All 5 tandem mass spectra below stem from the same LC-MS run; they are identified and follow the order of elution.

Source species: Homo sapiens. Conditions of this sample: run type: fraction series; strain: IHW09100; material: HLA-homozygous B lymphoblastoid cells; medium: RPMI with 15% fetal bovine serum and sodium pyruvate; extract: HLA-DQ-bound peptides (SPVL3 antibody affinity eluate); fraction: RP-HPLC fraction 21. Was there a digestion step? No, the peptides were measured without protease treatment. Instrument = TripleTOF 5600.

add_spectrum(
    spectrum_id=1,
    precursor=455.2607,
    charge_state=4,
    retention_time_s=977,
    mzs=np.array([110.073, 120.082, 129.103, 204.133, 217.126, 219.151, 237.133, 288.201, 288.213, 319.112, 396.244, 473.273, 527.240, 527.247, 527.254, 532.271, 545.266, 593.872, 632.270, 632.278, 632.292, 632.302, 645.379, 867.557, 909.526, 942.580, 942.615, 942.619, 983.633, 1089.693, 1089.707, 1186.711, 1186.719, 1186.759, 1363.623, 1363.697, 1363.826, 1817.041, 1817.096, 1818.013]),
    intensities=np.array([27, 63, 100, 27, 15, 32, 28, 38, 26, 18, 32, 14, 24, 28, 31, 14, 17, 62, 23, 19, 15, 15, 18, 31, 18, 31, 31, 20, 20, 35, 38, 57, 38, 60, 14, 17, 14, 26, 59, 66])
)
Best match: KEAESSPFVERLLKKG (90%)
Mods: none
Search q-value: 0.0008
Measured neutral mass: 1817.014 Da
Peaks accounted for: {"y2": 204.133, "y8": 942.615, "y9": 1089.693, "y10": 1186.719, "y10²⁺": 593.872, "y10³⁺": 396.244, "b5": 545.266, "b6": 632.292, "b5-H2O": 527.247, "precursor²⁺": 909.526, "precursor": 1818.013, "immonium F": 120.082}

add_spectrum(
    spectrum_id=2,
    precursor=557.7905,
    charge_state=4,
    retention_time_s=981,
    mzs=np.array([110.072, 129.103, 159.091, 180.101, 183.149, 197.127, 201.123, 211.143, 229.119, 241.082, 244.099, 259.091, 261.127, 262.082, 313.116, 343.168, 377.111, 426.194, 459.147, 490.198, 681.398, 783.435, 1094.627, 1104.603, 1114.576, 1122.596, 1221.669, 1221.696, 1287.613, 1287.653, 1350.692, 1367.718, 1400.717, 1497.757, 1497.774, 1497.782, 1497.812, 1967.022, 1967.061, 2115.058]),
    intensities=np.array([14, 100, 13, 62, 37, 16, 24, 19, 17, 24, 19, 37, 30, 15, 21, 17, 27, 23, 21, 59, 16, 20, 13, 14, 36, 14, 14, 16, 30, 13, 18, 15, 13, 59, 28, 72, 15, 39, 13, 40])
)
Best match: LM(+15.99)NDIKPIWQRPSKEVEE (90%)
Mods: oxidation on M2
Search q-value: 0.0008
Measured neutral mass: 2227.133 Da
Peaks accounted for: {"y11": 1400.717, "y12": 1497.774, "y17": 2115.058, "b2": 261.127, "b4": 490.198, "y2-H2O": 259.091, "b2-CH4SO": 197.127, "b4-CH4SO": 426.194, "precursor²⁺": 1114.576, "int(M(+15.99)ND)": 377.111, "immonium W": 159.091}

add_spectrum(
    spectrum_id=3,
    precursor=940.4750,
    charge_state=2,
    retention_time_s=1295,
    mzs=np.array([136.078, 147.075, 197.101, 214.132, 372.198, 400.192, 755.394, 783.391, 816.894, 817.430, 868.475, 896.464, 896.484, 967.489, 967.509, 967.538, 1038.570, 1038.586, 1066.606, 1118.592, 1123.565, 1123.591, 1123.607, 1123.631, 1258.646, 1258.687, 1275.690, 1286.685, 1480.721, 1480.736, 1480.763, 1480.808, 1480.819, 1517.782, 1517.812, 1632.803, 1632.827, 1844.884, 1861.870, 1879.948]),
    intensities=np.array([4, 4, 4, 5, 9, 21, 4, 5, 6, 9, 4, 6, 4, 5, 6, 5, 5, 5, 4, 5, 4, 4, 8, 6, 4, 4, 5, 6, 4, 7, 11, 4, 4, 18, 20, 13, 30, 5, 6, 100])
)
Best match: GRGEPRFIAVGYVDDTQ (90%)
Mods: none
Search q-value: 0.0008
Measured neutral mass: 1878.935 Da
Peaks accounted for: {"y1": 147.075, "y13": 1480.736, "b2": 214.132, "b4": 400.192, "b14": 1517.782, "b15": 1632.803, "b15²⁺": 816.894, "b2-NH3": 197.101, "b7-NH3": 783.391, "b8-NH3": 896.464, "b9-NH3": 967.509, "b11-NH3": 1123.607, "a4": 372.198, "immonium Y": 136.078}

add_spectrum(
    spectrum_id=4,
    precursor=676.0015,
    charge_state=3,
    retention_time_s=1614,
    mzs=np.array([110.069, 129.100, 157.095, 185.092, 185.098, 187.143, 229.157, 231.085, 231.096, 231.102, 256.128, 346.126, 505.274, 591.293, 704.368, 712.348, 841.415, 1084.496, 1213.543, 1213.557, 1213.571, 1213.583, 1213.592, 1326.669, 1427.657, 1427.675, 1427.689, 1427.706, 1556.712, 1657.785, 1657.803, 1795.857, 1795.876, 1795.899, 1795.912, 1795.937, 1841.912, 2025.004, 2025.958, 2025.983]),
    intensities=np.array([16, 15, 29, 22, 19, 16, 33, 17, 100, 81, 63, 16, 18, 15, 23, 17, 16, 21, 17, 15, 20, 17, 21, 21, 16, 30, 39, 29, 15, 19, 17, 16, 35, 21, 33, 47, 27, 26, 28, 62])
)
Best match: SPALTIENEHIRATFDPD (90%)
Mods: none
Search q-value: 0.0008
Measured neutral mass: 2024.983 Da
Peaks accounted for: {"y2": 231.096, "y3": 346.126, "y13": 1556.712, "y14": 1657.785, "y16": 1841.912, "b2": 185.092, "b3": 256.128, "b16": 1795.899, "a2": 157.095, "precursor": 2025.983, "immonium H": 110.069}

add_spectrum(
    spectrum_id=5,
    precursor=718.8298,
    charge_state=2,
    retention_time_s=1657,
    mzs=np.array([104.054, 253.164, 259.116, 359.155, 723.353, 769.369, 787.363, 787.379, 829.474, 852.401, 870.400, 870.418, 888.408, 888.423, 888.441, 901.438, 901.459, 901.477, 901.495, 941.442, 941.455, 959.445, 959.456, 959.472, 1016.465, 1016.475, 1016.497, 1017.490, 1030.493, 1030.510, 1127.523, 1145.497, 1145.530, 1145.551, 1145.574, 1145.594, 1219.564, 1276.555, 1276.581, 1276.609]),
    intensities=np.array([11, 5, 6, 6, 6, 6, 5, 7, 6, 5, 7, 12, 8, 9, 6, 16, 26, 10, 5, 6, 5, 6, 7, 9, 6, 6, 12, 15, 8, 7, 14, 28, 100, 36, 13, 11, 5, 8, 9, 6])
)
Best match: EDLRSWTAADMAA (99%)
Mods: none
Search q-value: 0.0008
Measured neutral mass: 1435.645 Da
Peaks accounted for: {"b6": 787.379, "b7": 888.423, "b8": 959.456, "b9": 1030.493, "b10": 1145.530, "b11": 1276.555, "b6-H2O": 769.369, "b7-H2O": 870.418, "b8-H2O": 941.442, "b10-H2O": 1127.523, "int(TAAD)": 359.155, "immonium M": 104.054}